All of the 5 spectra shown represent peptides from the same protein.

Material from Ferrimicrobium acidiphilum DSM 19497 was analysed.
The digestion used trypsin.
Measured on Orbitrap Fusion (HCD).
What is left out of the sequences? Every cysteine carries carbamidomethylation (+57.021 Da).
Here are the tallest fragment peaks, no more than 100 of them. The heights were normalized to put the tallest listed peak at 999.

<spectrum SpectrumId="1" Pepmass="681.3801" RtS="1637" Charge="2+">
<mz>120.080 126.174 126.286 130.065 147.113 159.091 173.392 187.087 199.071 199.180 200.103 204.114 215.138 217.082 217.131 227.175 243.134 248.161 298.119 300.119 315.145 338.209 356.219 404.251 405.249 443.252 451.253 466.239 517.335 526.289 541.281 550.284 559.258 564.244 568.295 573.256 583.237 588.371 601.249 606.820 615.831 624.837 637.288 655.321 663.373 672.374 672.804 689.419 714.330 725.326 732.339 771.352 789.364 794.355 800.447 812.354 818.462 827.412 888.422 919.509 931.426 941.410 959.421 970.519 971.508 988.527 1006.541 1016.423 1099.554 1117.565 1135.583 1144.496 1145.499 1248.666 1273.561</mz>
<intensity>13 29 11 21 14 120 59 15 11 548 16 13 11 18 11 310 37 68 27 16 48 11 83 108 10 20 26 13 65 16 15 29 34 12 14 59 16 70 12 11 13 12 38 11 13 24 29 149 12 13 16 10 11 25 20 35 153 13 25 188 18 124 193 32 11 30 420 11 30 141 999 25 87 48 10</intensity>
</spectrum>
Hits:
- LIESTETALGVTK (confidence 0.99)
Fragment matches:
1135.58  y11
199.18  a2
1006.54  y10
227.18  b2
919.51  y9
818.46  y8
689.42  y7
1117.57  y11-H2O
404.25  y4
356.22  b3
588.37  y6
248.16  y2
517.34  y5
1248.67  y12
243.13  IE internal
988.53  y10-H2O
451.25  y9-H2O++
672.37  prec-H2O++
443.25  b4
800.45  y8-H2O
217.08  ES internal
526.29  b5-H2O
568.30  y11++
147.11  y1
615.83  y12-H2O++
827.41  b8-H2O
624.84  y12++
338.21  b3-H2O
199.07  ES-H2O internal
215.14  IE-CO internal

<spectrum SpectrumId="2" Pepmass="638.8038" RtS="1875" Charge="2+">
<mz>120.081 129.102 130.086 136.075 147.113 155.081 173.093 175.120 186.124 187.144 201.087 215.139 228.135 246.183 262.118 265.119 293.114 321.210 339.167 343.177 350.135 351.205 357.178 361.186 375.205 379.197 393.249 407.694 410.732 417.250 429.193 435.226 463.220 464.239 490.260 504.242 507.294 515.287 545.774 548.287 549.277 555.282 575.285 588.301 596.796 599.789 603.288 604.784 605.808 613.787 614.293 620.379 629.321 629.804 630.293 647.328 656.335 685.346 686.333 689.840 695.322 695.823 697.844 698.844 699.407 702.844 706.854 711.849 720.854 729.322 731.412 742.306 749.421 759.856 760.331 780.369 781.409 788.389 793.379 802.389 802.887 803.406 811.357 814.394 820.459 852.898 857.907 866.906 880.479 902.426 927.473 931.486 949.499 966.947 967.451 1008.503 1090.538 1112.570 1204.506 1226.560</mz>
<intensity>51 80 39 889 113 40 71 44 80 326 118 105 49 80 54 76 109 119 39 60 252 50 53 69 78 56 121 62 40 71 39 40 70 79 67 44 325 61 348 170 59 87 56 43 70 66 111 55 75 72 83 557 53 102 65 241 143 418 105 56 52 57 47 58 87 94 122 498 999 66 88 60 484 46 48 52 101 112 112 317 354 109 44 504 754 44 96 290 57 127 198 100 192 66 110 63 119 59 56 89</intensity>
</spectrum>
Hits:
- ADYLEHMLER (confidence 0.99)
Fragment matches:
136.08  Imm-Y
814.39  y6
685.35  y5
545.77  y8++
350.14  b3
927.47  y7
548.29  y4
1090.54  y8
603.29  y9++
629.80  prec-H2O++
464.24  y7++
417.25  y3
463.22  b4
729.32  b6
630.29  prec-NH3++
407.69  y6++
343.18  y5++
175.12  y1
435.23  a4

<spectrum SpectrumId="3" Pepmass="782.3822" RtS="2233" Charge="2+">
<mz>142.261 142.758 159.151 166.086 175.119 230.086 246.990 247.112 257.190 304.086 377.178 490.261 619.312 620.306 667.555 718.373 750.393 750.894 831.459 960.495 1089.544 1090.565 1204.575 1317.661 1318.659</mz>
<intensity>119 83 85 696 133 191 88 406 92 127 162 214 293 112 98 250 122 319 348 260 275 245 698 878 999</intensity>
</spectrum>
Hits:
- VM(+15.99)IDEELVELSDR (confidence 0.99)
Fragment matches:
1318.66  y11 isotope
1317.66  y11
1204.58  y10
247.11  b2
831.46  y7
619.31  y5
1089.54  y9
960.50  y8
718.37  y6
490.26  y4
377.18  y3
175.12  y1

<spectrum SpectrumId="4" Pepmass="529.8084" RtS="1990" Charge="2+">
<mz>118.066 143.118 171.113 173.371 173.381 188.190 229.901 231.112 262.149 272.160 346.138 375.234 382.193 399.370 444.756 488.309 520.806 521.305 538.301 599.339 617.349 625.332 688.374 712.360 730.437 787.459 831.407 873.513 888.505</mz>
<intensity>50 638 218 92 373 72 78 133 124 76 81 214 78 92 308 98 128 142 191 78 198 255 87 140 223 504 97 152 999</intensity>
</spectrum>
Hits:
- GITGLELIDK (confidence 0.99)
Fragment matches:
888.51  y8
143.12  a2
787.46  y7
444.76  y8++
730.44  y6
171.11  b2
617.35  y5
521.31  prec-H2O++ isotope
520.81  prec-H2O++
488.31  y4
599.34  y5-H2O
272.16  b3

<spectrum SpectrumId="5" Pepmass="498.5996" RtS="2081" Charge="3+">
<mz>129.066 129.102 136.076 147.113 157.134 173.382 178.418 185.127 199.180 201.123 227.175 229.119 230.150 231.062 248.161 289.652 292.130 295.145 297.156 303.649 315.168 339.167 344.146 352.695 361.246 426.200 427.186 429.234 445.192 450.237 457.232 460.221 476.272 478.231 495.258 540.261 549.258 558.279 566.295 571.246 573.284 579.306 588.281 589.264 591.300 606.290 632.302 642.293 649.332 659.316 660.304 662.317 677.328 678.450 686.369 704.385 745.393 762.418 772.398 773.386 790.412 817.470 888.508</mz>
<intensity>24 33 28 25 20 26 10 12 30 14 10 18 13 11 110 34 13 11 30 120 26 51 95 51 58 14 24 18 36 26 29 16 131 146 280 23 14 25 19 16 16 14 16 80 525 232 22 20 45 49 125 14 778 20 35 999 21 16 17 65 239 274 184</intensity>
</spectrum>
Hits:
- KGEYQALLDDLTK (confidence 0.99)
Fragment matches:
704.39  y6
677.33  b6
591.30  y5
817.47  y7
790.41  b7
606.29  b5
888.51  y8
478.23  b4
476.27  y4
660.30  b6-NH3
303.65  b5++
248.16  y2
344.15  LDD internal
589.26  b5-NH3
773.39  b7-NH3
361.25  y3
339.17  b6++
352.70  y6++
659.32  b6-H2O
649.33  a6
445.19  DDLT internal
686.37  y6-H2O
129.10  y1-H2O
297.16  b3-H2O
199.18  LL-CO internal
457.23  LLDD internal
136.08  Imm-Y
315.17  b3
450.24  a4
558.28  b10-H2O++
147.11  y1
157.13  AL-CO internal
229.12  LD internal
772.40  b7-H2O
762.42  a7
573.28  y5-H2O
588.28  b5-H2O
460.22  b4-H2O
201.12  LD-CO internal
230.15  y2-H2O
292.13  YQ internal
185.13  AL internal
231.06  DD internal
227.18  LL internal

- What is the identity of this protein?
  UvrABC system protein A (uvrA, A0A0D8FX64).

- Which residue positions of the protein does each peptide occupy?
  KGEYQALLDDLTK (160-172), VMIDEELVELSDR (178-190), LIESTETALGVTK (220-232), ADYLEHMLER (320-329), GITGLELIDK (678-687).

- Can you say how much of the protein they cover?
  59 of 946 residues; coverage 6%.